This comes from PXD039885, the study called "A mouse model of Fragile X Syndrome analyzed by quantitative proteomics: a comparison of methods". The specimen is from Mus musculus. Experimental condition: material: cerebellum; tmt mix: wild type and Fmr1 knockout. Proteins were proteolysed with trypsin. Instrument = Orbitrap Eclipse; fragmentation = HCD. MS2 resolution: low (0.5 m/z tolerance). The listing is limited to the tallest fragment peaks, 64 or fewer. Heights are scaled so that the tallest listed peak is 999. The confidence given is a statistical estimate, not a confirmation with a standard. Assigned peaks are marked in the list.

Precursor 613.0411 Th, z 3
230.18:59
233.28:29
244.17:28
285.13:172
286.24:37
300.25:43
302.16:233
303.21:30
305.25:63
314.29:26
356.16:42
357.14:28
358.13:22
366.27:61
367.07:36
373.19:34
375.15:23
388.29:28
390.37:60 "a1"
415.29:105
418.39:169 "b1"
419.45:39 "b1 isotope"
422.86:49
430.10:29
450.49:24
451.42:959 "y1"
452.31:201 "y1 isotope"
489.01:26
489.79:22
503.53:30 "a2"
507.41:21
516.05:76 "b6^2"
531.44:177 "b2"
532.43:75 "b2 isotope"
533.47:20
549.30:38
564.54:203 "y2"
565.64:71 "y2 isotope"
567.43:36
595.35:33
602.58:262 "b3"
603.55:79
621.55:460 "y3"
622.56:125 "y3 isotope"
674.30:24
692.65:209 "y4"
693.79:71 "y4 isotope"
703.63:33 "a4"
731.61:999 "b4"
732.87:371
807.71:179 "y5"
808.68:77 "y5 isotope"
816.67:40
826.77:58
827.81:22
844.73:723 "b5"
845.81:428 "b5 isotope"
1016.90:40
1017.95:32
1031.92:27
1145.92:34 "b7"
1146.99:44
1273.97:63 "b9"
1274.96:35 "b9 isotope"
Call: [TMTpro]-IIAELWDAGIK[TMTpro], 99%
Mods: a TMTpro tag on the N-terminus and a TMTpro tag on K11; Monoisotopic mass: 1836.1006 Da; Precursor error: +0.5 ppm; Matched intensity: 73%; Cleavages seen: 10 of 10; Protein match: Histidine--tRNA ligase, mitochondrial (Hars2, Q99KK9); Location: 427-437; Protein's organism: Mus musculus; Residues whose order the peaks leave open: none